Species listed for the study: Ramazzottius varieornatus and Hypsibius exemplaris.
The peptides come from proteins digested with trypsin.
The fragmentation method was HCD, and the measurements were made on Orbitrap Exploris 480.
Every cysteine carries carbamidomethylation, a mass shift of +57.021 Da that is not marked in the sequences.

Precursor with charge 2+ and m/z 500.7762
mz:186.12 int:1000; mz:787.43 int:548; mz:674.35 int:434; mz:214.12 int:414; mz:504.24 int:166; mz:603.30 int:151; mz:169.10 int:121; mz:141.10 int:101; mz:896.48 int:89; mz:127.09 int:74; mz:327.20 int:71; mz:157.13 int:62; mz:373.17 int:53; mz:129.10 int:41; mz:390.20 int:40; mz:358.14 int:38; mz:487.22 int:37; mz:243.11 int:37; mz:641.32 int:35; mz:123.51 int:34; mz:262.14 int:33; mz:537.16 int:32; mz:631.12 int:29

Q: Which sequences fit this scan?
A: NVIAVNQDK, near certain, 99%

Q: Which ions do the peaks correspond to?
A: 129.10: y1-H2O, 186.12: a2, 214.12: b2, 243.11: int. NQ, 262.14: y2, 327.20: b3, 358.14: int. NQD, 373.17: y3-NH3, 390.20: y3, 487.22: y4-NH3, 504.24: y4, 603.30: y5, 674.35: y6, 787.43: y7

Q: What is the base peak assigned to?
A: At m/z 186.12: a2, corresponding to the first 2 residues (NV), charge 1+, minus CO.

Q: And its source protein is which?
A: Alpha-galactosidase (BV898_09451, A0A1W0WML7, Hypsibius exemplaris), residues 306 to 314.